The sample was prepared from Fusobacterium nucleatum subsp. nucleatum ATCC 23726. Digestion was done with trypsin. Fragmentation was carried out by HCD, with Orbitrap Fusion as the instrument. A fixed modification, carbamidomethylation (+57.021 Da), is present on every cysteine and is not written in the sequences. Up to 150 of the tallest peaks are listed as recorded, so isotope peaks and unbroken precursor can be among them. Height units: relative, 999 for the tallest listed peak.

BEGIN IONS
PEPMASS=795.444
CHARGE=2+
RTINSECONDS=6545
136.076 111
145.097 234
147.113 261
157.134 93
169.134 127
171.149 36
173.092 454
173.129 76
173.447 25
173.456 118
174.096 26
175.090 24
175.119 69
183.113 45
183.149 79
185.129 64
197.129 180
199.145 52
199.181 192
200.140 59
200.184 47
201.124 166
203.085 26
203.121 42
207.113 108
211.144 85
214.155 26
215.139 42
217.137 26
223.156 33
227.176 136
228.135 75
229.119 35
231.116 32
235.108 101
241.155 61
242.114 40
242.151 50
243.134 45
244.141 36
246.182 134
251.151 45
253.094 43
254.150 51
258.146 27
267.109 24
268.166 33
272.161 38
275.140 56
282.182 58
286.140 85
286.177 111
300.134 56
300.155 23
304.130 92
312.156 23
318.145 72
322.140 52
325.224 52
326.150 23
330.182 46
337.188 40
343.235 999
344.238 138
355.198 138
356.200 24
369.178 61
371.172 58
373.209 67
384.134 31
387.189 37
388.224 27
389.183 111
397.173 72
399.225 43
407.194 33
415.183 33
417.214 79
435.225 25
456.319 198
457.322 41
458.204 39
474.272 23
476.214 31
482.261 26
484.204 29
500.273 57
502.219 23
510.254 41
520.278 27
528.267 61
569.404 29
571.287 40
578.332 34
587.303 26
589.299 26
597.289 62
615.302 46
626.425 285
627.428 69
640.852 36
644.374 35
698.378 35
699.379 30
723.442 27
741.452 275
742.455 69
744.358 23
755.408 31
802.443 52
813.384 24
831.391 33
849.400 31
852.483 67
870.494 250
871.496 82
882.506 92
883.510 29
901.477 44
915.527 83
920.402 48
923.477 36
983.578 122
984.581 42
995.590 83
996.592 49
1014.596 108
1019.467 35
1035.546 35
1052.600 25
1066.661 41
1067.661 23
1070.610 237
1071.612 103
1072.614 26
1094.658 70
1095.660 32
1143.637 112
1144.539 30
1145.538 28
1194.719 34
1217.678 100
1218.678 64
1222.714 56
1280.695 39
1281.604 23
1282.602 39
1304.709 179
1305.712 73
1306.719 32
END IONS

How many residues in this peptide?
Residues: 15.

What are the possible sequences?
{"TAISFSIEN(+0.98)GLLPVK": "99%"}

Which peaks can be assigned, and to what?
343.235 y3
173.092 b2
626.425 y6
741.452 y7
147.113 y1
870.494 y8
1070.610 y10
145.097 a2
456.319 y4
199.181 internal LL-CO
197.129 internal PV
1304.709 y12
201.124 internal IS
344.238 y3 iso1
355.198 b4-H2O
227.176 internal LL
246.182 y2
169.134 internal PV-CO
983.578 y9
286.177 b3
207.113 internal SF-CO
1071.612 y10 iso1
235.108 internal SF
1217.678 y11
157.134 internal AI-CO
304.130 internal SFS-H2O
211.144 internal LP
286.140 internal N(+0.98)GL
871.496 y8 iso1
183.149 internal LP-CO
173.129 internal IS-CO
1305.712 y12 iso1
742.455 y7 iso1
627.428 y6 iso1
852.483 y8-H2O
373.209 b4
185.129 internal AI
1218.678 y11 iso1
322.140 internal SFS
325.224 y3-H2O
254.150 internal AIS-H2O
200.184 internal LL-CO iso1
183.113 internal IS-H2O
243.134 internal IE
399.225 internal N(+0.98)GLL
215.139 internal IE-CO
984.581 y9 iso1
457.322 y4 iso1
272.161 internal AIS
268.166 b3-H2O
415.183 internal IEN(+0.98)G
1306.719 y12 iso2
569.404 y5
520.278 b5
589.299 b6-H2O
1072.614 y10 iso2
435.225 internal ISFS
1052.600 y10-H2O
356.200 b4-H2O iso1

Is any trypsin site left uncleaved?
No, none.

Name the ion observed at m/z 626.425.
The annotation at m/z 626.425 is y6, which stands for the last 6 residues (GLLPVK), charge 1+.